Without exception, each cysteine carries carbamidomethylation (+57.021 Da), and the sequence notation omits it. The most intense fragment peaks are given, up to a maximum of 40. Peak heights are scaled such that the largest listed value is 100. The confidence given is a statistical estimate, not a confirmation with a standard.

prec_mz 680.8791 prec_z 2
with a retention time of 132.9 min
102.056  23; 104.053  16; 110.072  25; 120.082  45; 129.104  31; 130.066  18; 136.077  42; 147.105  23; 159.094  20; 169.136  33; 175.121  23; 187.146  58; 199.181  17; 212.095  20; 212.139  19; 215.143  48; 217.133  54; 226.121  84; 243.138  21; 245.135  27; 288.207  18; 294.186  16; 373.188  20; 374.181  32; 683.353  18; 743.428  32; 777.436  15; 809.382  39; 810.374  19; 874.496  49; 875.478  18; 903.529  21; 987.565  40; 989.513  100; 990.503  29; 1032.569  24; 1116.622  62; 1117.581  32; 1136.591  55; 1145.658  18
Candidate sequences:
* IMELMNVLELR, confident, 99%
Precursor mass error: +13.4 ppm
Matched intensity: 22%
Bond coverage: 5 of 10
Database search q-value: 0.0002
Source protein: Structural maintenance of chromosomes protein 3 (SMC3, Q9UQE7)
Cleavage: one end was not made by the enzyme
Residues whose order the peaks leave open: I1-M2, M5-E9
Peak labels:
102.056	imm E
104.053	imm M
175.121	y1
245.135	b2
288.207	y2
374.181	b3
874.496	y7
987.565	y8
1116.622	y9

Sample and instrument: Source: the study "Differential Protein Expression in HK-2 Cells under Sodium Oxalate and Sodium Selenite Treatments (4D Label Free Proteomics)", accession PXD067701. Source organism: Homo sapiens. Recorded for this sample: strain: HK-2; material: cells. The digest was prepared with trypsin. Instrument = Q Exactive; fragmentation = HCD.